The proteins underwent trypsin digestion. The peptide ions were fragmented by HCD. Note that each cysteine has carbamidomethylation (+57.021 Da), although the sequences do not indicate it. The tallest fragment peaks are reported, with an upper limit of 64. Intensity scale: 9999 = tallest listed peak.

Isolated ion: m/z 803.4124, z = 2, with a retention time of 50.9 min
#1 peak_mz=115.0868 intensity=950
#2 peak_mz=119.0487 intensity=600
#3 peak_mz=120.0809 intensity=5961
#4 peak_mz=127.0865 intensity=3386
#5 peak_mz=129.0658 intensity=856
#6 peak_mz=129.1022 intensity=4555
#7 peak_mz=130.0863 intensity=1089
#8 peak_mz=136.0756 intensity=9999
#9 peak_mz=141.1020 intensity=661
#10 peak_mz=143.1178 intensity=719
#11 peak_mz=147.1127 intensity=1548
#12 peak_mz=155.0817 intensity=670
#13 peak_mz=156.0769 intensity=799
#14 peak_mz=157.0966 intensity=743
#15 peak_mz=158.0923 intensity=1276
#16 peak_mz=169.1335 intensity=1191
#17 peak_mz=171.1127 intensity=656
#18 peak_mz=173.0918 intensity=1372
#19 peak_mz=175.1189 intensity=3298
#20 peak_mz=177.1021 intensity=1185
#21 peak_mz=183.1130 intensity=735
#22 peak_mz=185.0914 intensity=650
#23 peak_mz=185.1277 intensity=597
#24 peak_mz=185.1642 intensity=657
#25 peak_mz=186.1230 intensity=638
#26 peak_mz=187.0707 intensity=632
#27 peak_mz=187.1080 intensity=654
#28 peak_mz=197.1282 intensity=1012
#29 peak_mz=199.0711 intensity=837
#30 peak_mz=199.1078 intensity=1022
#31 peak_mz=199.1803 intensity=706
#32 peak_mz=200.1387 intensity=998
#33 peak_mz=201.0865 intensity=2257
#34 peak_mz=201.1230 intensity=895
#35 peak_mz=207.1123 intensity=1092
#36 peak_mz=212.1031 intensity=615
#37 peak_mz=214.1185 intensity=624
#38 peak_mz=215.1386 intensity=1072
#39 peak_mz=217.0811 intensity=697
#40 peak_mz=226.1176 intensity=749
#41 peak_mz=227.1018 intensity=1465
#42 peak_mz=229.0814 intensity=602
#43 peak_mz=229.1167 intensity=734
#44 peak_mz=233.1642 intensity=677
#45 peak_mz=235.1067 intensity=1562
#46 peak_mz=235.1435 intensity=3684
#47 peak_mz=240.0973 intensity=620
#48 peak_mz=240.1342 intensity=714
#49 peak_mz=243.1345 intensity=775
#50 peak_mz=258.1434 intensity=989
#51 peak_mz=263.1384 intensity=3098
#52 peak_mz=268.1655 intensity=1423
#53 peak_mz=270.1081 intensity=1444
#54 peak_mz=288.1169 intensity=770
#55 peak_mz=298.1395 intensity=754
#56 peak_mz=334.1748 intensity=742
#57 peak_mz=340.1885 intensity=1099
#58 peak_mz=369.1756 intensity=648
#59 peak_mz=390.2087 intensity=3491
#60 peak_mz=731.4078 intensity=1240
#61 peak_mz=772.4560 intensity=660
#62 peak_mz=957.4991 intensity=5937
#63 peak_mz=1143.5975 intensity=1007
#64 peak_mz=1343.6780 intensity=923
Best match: VYAESVPELLDSAGR
Chance of being right: 99%
Elemental formula: C70H112N18O25 | Bond coverage: 7 of 14
Annotated peaks:
136.08,immonium Y
158.09,y1-NH3
175.12,y1
235.14,a2
263.14,b2
270.11,internal AES-H2O
288.12,internal AES
334.17,b3
340.19,internal PEL
390.21,y4
731.41,y7
957.50,y9
1143.60,y11
1343.68,y13